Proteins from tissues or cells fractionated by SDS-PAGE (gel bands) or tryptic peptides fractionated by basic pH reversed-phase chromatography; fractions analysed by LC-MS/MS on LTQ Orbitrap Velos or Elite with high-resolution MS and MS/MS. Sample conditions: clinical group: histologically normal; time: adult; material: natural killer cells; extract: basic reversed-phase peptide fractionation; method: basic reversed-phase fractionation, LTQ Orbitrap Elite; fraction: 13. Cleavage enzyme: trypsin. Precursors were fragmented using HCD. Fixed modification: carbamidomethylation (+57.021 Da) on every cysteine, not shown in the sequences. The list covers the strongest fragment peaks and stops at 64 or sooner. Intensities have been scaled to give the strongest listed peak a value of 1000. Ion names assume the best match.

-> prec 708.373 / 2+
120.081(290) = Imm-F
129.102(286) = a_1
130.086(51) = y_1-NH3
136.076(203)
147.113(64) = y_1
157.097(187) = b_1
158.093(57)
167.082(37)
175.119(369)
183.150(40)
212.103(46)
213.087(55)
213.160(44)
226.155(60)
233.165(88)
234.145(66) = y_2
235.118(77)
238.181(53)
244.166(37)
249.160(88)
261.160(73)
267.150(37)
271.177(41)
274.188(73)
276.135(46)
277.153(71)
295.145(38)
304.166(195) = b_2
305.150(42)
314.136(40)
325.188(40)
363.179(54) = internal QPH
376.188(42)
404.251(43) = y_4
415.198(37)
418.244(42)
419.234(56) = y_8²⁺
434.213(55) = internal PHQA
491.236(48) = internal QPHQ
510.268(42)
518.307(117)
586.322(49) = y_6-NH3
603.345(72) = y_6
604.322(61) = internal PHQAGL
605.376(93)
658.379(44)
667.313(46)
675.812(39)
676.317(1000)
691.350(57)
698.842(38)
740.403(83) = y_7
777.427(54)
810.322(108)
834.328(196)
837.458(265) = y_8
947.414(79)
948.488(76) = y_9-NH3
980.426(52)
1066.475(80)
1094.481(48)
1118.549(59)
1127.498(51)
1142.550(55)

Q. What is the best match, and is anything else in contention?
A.
1) (+43.01)-LFFQPHQAGLSK (prob. 0.99)

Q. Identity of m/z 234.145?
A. For m/z 234.145, the assignment is y_2: the last 2 residues (SK), charge 1+.